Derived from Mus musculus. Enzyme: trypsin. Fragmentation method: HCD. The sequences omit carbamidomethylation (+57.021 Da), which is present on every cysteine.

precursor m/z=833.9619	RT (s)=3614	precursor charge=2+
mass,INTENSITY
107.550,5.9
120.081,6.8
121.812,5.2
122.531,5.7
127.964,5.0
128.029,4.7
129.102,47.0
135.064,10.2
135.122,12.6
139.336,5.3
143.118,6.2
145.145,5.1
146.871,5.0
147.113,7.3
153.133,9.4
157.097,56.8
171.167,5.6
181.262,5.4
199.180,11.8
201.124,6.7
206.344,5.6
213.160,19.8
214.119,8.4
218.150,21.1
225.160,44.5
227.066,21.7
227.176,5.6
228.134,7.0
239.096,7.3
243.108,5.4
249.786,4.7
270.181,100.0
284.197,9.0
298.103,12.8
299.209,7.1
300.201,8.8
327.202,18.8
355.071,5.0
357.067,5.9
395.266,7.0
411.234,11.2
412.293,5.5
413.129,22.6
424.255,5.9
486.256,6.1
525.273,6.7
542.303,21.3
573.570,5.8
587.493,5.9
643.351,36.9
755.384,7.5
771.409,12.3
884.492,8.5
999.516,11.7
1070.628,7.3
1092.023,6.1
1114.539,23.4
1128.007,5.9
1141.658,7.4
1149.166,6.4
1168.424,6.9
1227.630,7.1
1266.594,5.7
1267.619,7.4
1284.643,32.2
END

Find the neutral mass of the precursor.
It comes to 1665.909 Da, via (m/z − 1.00728) × 2.

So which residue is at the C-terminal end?
Lysine, written K.

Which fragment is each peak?
Imm-F	120.08
a2	129.10
y1-H2O	135.12
y1	153.13
b2	157.10
LL-CO internal	199.18
VL internal	213.16
LL internal	227.18
NQ internal	243.11
b3	270.18
LLG internal	284.20
y2	300.20
y3-NH3	411.23
y4-NH3	525.27
y4	542.30
y5	643.35
y6	771.41
y7	884.49
y8	999.52
y9	1114.54
y10	1227.63
y11-NH3	1267.62
y11	1284.64

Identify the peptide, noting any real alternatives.
GVLLGIDDLQTNQFK(+6) (prob. 0.99)

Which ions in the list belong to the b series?
b2 and b3.

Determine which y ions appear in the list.
y1, y2, y4, y5, y6, y7, y8, y9, y10 and y11.

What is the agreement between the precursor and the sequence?
theoretical_mz=833.9589; error=+3.6 ppm.